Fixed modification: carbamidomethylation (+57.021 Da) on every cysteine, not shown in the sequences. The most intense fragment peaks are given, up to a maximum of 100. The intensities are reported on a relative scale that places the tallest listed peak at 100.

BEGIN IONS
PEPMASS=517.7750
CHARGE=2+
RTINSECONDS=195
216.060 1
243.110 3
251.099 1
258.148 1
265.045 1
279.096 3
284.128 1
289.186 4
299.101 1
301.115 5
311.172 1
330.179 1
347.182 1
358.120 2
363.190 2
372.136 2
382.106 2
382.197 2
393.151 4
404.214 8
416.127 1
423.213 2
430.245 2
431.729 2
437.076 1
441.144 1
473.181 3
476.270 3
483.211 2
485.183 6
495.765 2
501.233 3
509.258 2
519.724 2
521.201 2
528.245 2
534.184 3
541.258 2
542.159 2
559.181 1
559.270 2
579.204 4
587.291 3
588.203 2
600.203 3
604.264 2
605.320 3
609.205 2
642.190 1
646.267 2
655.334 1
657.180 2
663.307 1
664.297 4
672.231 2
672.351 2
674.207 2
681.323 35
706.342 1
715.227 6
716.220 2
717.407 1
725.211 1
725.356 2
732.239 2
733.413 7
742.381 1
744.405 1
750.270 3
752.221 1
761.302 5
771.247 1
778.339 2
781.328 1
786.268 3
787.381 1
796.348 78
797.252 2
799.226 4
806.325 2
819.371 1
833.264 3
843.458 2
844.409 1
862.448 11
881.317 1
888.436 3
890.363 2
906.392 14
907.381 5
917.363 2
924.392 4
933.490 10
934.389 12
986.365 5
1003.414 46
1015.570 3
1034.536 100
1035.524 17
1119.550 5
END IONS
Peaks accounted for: 363.19 is y(3) +SEK, 476.27 is y(4) +I, 605.32 is y(5) +E, 733.41 is y(6) +K, 862.45 is y(7) +E, 431.73 is y(7)^2, 933.49 is y(8) +A, 559.27 is b(5), 672.35 is b(6) +I, 888.44 is b(8) +SE, 258.15 is y(2)-18, 423.21 is y(7)-17^2, 284.13 is b(3)-18, 541.26 is b(5)-18, 655.33 is b(6)-17, 509.26 is parent-17^2, 1034.54 is parent
Proposed peptide: TAEKEISEK
Conf.: 90%
PTMs: none
Intensity explained: 29%
Cleavages seen: 7 of 8
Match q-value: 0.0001
Source protein: Caldesmon (SAMN05444388_102150, A0A1M5IMA4)
Observed mass: 1033.535 Da
Stretches of unproven order: S7-E8

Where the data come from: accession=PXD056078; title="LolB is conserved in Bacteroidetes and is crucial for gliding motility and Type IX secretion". Sample species: Flavobacterium johnsoniae. The digesting enzyme was trypsin. Instrument: timsTOF Pro.